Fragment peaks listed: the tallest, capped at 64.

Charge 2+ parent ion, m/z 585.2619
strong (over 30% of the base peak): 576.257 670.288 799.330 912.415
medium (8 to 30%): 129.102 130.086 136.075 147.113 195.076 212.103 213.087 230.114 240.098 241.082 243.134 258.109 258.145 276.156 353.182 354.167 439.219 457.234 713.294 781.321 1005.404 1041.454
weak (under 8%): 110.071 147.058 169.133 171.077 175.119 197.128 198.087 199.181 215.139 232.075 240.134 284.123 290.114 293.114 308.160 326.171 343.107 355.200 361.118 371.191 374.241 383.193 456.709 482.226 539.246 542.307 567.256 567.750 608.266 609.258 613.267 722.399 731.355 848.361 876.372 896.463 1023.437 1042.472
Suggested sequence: QELEGC[Propionamide]YEK 0.90
PTMs: propionamide on C6; Elemental formula: C49H76N12O19S; Calculated mass: 1168.5070 Da; Precursor mass error: +1.9 ppm; Share of listed intensity explained: 78%; Bond coverage: 8 of 8; Order not shown by the fragments: none
Explained peaks: y1-H2O+ 129.102, y1-NH3+ 130.086, Y immonium 136.075, y1+ 147.113, EL-CO internal 215.139, a2+ 230.114, GC[Propionamide] internal 232.075, b2-H2O+ 240.098, b2-NH3+ 241.082, EL internal 243.134, b2+ 258.109, y2-H2O+ 258.145, y2+ 276.156, YE internal 293.114, EGC[Propionamide]-H2O internal 343.107, b3-H2O+ 353.182, b3-NH3+ 354.167, EGC[Propionamide] internal 361.118, b3+ 371.191, y3+ 439.219, y7++ 456.709, b4-H2O+ 482.226, b5-H2O+ 539.246, p-H2O++ 576.257, y4+ 613.267, y5+ 670.288, b6-H2O+ 713.294, y6-H2O+ 781.321, y6+ 799.330, y7+ 912.415, b8-H2O+ 1005.404, y8-H2O+ 1023.437, y8+ 1041.454

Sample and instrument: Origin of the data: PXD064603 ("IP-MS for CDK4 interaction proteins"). The biological material was derived from Homo sapiens. Proteins were subjected to digestion with trypsin. The peptide ions were fragmented by HCD; the mass spectrometer was Orbitrap Fusion Lumos.